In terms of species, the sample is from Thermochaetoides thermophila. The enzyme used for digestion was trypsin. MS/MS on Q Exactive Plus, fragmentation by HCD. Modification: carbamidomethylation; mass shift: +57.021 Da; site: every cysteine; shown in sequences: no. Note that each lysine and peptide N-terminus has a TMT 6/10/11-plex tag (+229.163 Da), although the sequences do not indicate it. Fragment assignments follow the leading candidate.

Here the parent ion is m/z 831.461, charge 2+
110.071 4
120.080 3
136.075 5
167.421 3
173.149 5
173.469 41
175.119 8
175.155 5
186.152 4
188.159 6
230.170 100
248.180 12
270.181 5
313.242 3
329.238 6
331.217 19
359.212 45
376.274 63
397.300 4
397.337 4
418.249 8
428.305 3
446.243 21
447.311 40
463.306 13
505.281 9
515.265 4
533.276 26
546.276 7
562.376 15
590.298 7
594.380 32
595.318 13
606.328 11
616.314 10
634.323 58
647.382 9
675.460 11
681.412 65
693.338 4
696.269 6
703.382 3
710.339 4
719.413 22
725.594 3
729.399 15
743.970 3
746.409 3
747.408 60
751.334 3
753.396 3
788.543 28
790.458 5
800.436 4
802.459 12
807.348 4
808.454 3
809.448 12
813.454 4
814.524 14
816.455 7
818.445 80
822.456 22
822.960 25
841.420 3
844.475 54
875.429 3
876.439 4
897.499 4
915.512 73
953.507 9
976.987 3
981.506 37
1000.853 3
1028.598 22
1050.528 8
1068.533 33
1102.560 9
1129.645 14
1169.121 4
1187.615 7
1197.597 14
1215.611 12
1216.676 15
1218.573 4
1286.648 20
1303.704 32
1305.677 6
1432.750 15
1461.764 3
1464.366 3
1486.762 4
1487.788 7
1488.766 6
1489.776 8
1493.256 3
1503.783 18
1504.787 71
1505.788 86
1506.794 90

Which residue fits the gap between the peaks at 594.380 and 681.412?
The separation is 87.032, consistent with serine (S) at residue mass 87.032.

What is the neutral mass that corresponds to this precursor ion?
1660.907 Da = 2 × (m/z − 1.00728).

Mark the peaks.
120.080 is imm. F, 136.075 is imm. Y, 230.170 is whole tag, 331.217 is a(1), 359.212 is b(1), 376.274 is y(1), 418.249 is a(2), 446.243 is b(2), 447.311 is y(2), 505.281 is a(3), 515.265 is b(3)-H2O, 533.276 is b(3), 594.380 is y(3), 606.328 is a(4), 616.314 is b(4)-H2O, 634.323 is b(4), 681.412 is y(4), 719.413 is a(5), 729.399 is b(5)-H2O, 747.408 is b(5), 800.436 is b(6)-H2O, 818.445 is b(6), 822.456 is precursor-H2O(2+), 822.960 is precursor-H2O(2+)+i, 844.475 is y(5), 897.499 is y(6)-H2O, 915.512 is y(6), 953.507 is a(7), 981.506 is b(7), 1028.598 is y(7), 1050.528 is b(8)-H2O, 1068.533 is b(8), 1129.645 is y(8), 1187.615 is a(9), 1197.597 is b(9)-H2O, 1215.611 is b(9), 1216.676 is y(9), 1286.648 is b(10), 1303.704 is y(10)

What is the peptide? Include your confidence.
ESSTIAYSFAK
P(correct): 99%
Other possibilities: none close

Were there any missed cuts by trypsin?
No.

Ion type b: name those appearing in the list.
b1, b2, b3, b4, b5, b6, b7, b8, b9 and b10.

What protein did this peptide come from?
Lon protease homolog, mitochondrial (PIM1, G0S8D7, Chaetomium thermophilum), residues 964 to 974.